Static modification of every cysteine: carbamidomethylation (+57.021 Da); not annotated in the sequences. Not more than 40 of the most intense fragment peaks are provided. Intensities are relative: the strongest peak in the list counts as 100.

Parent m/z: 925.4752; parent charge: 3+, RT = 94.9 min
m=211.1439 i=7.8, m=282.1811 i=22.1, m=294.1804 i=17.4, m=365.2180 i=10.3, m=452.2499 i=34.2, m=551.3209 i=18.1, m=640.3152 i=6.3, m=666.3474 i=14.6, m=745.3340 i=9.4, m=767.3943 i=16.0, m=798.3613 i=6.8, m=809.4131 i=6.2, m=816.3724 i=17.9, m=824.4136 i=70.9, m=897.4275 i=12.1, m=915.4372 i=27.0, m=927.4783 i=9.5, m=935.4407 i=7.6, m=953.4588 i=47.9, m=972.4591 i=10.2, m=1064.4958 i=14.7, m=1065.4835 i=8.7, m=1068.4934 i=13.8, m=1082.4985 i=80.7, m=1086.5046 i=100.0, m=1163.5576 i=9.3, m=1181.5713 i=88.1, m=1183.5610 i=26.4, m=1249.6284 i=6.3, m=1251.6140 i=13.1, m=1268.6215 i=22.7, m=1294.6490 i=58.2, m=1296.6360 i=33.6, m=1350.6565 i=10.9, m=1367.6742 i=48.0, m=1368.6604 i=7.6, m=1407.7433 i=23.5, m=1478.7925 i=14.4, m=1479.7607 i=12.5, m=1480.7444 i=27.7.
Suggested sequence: ESGEKDVAVGNPIAILVEEGTDVSAFK - 0.99
Elemental formula: C121H196N30O44; Precursor mass error: +0.6 ppm; Explained intensity: 92%; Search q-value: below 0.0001
Labelled peaks:
m=211.1439 i=7.8 internal PI, m=282.1811 i=22.1 internal PIA, m=294.1804 i=17.4 y2, m=365.2180 i=10.3 y3, m=452.2499 i=34.2 y4, m=551.3209 i=18.1 y5, m=640.3152 i=6.3 b13-NH3^2+, m=666.3474 i=14.6 y6, m=745.3340 i=9.4 b7, m=767.3943 i=16.0 y7, m=798.3613 i=6.8 b8-H2O, m=809.4131 i=6.2 ?, m=816.3724 i=17.9 b8, m=824.4136 i=70.9 y8, m=897.4275 i=12.1 b9-H2O, m=915.4372 i=27.0 b9, m=927.4783 i=9.5 ?, m=935.4407 i=7.6 y9-H2O, m=953.4588 i=47.9 y9, m=972.4591 i=10.2 b10, m=1064.4958 i=14.7 y10-H2O, m=1065.4835 i=8.7 y10-NH3, m=1068.4934 i=13.8 b11-H2O, m=1082.4985 i=80.7 y10, m=1086.5046 i=100.0 b11, m=1163.5576 i=9.3 y11-H2O, m=1181.5713 i=88.1 y11, m=1183.5610 i=26.4 b12, m=1249.6284 i=6.3 ?, m=1251.6140 i=13.1 ?, m=1268.6215 i=22.7 ?, m=1294.6490 i=58.2 y12, m=1296.6360 i=33.6 b13, m=1350.6565 i=10.9 b14-NH3, m=1367.6742 i=48.0 b14, m=1368.6604 i=7.6 ?, m=1407.7433 i=23.5 y13, m=1478.7925 i=14.4 y14, m=1479.7607 i=12.5 ?, m=1480.7444 i=27.7 b15.

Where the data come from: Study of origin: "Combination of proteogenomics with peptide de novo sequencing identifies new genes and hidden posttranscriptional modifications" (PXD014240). The sample material stems from Sordaria macrospora. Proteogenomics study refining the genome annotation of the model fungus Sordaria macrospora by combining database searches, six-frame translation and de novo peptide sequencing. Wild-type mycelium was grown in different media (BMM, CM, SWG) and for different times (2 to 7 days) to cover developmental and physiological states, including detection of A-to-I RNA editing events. Sample conditions: strain: R19027 (wild type); genotype: wild type; genome: PRJNA391581; material: mycelium; time: 7 days; medium: BMM liquid medium; method: trypsin digestion, pH 8. Protein cleavage by trypsin.